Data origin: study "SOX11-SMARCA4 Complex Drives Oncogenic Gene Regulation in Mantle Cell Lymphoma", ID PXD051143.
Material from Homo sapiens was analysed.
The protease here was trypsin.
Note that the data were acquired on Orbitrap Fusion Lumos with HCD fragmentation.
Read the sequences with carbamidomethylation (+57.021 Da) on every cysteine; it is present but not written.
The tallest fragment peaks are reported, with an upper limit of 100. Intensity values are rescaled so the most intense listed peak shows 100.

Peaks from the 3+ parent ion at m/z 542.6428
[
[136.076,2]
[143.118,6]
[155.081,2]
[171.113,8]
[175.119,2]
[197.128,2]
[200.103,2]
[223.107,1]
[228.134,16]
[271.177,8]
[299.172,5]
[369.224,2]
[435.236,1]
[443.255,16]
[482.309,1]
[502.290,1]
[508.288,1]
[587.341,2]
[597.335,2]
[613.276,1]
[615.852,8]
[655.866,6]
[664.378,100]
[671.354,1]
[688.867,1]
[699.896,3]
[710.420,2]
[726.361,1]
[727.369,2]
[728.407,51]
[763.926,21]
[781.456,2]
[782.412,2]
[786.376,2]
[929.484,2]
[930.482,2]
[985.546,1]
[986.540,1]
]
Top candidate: VAGAPGGLGELLRPYR
Certainty: almost certain
Alternative assignments: n/a
Modified residues: none
Elemental formula: C73H120N22O20
Calculated monoisotopic mass: 1624.9049 Da
Error: +1.0 ppm
Intensity explained: 85%
Protein match: Hypermethylated in cancer 1 protein (HIC1, Q14526)
Residues: 493-508
Neutral mass: 1624.907 Da
Stretches of unproven order: G7-L8, G9-R13, P14-Y15
Fragment assignments: 136.08 imm Y, 143.12 a2, 155.08 int(PG), 171.11 b2, 175.12 y1, 200.10 int(AGA), 228.13 b3, 271.18 a4, 299.17 b4, 435.24 y3, 502.29 y8++, 587.34 y10++, 615.85 y11++, 655.87 y12-NH3++, 664.38 y12++, 699.90 y13++, 728.41 y14++, 763.93 y15++, 986.54 y8-NH3